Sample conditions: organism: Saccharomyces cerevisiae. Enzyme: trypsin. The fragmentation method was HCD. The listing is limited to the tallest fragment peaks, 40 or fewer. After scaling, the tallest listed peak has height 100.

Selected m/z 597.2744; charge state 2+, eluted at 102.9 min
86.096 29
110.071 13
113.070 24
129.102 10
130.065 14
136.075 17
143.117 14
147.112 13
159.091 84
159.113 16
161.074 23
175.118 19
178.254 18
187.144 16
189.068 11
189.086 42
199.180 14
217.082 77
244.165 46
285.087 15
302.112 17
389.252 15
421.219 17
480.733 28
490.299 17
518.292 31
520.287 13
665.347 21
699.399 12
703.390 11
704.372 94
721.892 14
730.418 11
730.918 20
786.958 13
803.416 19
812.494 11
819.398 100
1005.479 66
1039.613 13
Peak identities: 86.096 -> Imm-L/I, 159.091 -> Imm-W, 161.074 -> a2+, 175.118 -> y1+, 189.068 -> b2+, 302.112 -> int WD, 389.252 -> y3+, 518.292 -> y4+, 704.372 -> y5+, 819.398 -> y6+, 1005.479 -> y7+
ID: GMWDWETLR
Chance of being right: 99%
Modified residues: none
Monoisotopic mass: 1192.5335 Da
Matched intensity: 46%
Cleavages seen: 6 of 8
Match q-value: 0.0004
Measured neutral mass: 1192.534 Da